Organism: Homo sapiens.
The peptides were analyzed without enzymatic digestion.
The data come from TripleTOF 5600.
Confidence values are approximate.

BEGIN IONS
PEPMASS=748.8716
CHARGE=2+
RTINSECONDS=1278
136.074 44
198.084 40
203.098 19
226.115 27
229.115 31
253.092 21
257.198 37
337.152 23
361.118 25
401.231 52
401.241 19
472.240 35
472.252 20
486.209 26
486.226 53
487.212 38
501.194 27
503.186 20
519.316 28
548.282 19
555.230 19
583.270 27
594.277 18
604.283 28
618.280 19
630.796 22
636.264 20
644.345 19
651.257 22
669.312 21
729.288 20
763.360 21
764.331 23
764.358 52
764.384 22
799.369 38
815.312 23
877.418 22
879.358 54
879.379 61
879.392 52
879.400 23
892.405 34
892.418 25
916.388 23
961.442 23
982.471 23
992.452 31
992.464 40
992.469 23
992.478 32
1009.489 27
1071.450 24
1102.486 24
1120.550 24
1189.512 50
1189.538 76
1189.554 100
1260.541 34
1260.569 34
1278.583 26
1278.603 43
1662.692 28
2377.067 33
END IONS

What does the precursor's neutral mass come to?
1495.729 Da, obtained as 2 × (m/z − 1.00728).

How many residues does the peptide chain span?
The peptide has 13 residues.

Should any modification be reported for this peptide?
Modifications to report: none.

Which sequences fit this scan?
DIKDYEDLQSAIS - firm, 99%

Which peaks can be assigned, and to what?
136.074 → immonium Y
229.115 → b2
472.240 → b4
486.226 → internal-EDLQ
604.283 → b10++
618.280 → b5-NH3
630.796 → b11-H2O++
764.358 → b6
879.379 → b7
992.452 → b8
1102.486 → b9-H2O
1120.550 → b9
1189.538 → b10-H2O
1260.569 → b11-H2O
1278.583 → b11